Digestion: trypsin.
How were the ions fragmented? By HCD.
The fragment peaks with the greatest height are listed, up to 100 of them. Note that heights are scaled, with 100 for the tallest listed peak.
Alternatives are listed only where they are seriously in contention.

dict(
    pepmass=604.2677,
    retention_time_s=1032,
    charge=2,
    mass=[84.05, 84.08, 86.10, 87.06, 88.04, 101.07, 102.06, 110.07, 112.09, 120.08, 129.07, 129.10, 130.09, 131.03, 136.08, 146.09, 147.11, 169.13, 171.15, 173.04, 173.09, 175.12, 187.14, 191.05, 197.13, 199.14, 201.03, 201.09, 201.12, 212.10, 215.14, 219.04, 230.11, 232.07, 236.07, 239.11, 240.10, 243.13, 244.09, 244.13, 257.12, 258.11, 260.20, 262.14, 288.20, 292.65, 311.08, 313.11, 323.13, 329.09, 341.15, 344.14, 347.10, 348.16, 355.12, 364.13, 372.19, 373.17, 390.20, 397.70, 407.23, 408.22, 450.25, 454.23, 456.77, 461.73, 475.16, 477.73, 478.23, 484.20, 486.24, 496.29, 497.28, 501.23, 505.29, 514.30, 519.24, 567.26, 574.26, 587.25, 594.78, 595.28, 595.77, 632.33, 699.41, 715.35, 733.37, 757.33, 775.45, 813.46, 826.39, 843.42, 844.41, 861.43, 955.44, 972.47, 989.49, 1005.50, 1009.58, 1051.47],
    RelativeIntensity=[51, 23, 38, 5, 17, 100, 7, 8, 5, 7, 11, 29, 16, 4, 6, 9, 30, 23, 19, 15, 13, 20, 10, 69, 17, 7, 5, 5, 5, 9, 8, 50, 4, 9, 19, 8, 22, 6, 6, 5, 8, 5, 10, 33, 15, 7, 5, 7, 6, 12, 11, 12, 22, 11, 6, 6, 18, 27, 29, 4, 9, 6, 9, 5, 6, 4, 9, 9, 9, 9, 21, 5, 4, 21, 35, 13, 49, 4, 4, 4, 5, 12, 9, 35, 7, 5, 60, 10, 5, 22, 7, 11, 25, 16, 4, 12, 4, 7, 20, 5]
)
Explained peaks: {"imm. E-H2O": 84.05, "imm. K-NH3": 84.08, "imm. L/I": 86.10, "a1": 88.04, "imm. Q": 101.07, "imm. E": 102.06, "y1-H2O": 129.10, "y1-NH3": 130.09, "y1": 147.11, "int. TL-CO": 187.14, "a2": 191.05, "int. TL-H2O": 197.13, "b2-H2O": 201.03, "int. QT-H2O": 212.10, "int. TL": 215.14, "b2": 219.04, "int. QT": 230.11, "int. CQ": 232.07, "int. EQ-H2O": 240.10, "int. LE": 243.13, "int. QD": 244.09, "y2-H2O": 244.13, "int. QQ": 257.12, "int. EQ": 258.11, "y2": 262.14, "b3-H2O": 329.09, "b3": 347.10, "y3-H2O": 372.19, "y3-NH3": 373.17, "y3": 390.20, "b4": 475.16, "y8-H2O++": 486.24, "y4-H2O": 501.23, "y4": 519.24, "y5": 632.33, "y6": 733.37, "y7-H2O": 843.42, "y7-NH3": 844.41, "y7": 861.43, "y8-NH3": 972.47, "y8": 989.49}
Top candidate: DCQQTLEQDK (prob. 0.99)
PTMs: none | Calculated mass: 1206.5187 Da | Precursor error: +1.8 ppm | Measured neutral mass: 1206.521 Da | Order not shown by the fragments: D1-C2